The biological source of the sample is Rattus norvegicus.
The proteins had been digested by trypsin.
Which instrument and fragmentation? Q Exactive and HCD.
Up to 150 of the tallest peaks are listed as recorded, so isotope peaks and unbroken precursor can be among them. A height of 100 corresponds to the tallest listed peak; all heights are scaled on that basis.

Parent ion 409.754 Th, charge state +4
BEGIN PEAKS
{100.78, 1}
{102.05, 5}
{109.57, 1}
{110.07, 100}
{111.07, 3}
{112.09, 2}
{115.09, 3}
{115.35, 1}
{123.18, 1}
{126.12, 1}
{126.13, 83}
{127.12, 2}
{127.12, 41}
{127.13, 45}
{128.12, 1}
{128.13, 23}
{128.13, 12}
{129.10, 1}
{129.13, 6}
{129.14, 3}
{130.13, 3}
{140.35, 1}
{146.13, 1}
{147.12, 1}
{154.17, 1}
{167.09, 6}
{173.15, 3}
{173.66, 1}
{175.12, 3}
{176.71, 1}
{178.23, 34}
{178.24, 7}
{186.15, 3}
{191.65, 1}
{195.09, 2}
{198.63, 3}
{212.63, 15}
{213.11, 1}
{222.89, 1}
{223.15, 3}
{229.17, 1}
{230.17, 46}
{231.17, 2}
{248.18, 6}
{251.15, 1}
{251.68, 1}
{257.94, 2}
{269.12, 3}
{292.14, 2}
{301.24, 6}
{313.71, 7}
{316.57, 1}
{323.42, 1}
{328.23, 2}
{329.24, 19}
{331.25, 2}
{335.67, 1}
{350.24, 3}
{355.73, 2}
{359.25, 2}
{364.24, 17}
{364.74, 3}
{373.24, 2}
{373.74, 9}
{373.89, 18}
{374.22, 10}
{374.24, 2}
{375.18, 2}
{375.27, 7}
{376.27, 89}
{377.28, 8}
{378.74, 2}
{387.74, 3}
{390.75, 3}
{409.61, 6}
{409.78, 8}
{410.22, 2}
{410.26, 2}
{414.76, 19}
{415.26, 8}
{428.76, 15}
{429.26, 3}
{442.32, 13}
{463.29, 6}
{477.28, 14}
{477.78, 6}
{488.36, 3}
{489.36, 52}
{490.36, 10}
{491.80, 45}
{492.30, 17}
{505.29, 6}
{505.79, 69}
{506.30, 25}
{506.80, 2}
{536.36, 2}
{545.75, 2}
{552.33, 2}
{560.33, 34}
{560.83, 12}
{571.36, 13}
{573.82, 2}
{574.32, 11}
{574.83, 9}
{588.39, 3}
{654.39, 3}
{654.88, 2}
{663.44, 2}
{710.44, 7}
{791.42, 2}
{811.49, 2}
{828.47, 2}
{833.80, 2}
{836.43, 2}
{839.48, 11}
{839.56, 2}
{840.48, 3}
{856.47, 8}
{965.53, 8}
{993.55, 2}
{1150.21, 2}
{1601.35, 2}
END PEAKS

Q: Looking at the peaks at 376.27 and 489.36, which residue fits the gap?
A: The spacing of 113.09 matches leucine or isoleucine (L/I), whose residue mass is 113.08.

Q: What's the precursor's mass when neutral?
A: Subtract 1.00728 from the m/z and multiply the result by 4: 1634.987 Da.

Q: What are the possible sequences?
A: [TMT6plex]-VLEREPGHLK[TMT6plex] [0.99]

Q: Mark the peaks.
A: 376.27 y1, 489.36 y2, 313.71 y3 2+, 390.75 y5 2+, 654.39 y9 2+, 329.24 b1, 442.32 b2, 571.36 b3, 364.24 b4 2+, 428.76 b5 2+, 477.28 b6 2+, 505.79 b7 2+, 574.32 b8 2+, 359.25 y1-NH3, 710.44 b4-NH3, 839.48 b5-NH3, 993.55 b7-NH3, 301.24 a1, 167.09 GH-CO internal, 195.09 GH internal, 223.15 HL-CO internal, 251.15 HL internal, 292.14 PGH internal, 102.05 Imm-E, 110.07 Imm-H, 112.09 Imm-R-NH3, 230.17 cleaved tag, 126.12 reporter ion, 126.13 reporter ion, 127.12 reporter ion, 127.12 reporter ion, 127.13 reporter ion, 128.12 reporter ion, 128.13 reporter ion, 128.13 reporter ion, 129.13 reporter ion, 129.14 reporter ion, 130.13 reporter ion, 111.07 Imm-H isotope, 231.17 cleaved tag isotope, 364.74 b4 2+ isotope, 377.28 y1 isotope, 429.26 b5 2+ isotope, 477.78 b6 2+ isotope, 490.36 y2 isotope, 506.30 b7 2+ isotope, 506.80 b7 2+ 2nd isotope, 574.83 b8 2+ isotope, 840.48 b5-NH3 isotope

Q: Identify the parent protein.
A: FK506-binding protein-like (Fkbpl, Q6MG81), residues 276 to 285.

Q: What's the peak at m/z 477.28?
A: m/z 477.28 is labelled b6 2+, which refers to the first 6 residues (VLEREP), charge 2+.

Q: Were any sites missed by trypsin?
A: 1; cleavage was missed after R4.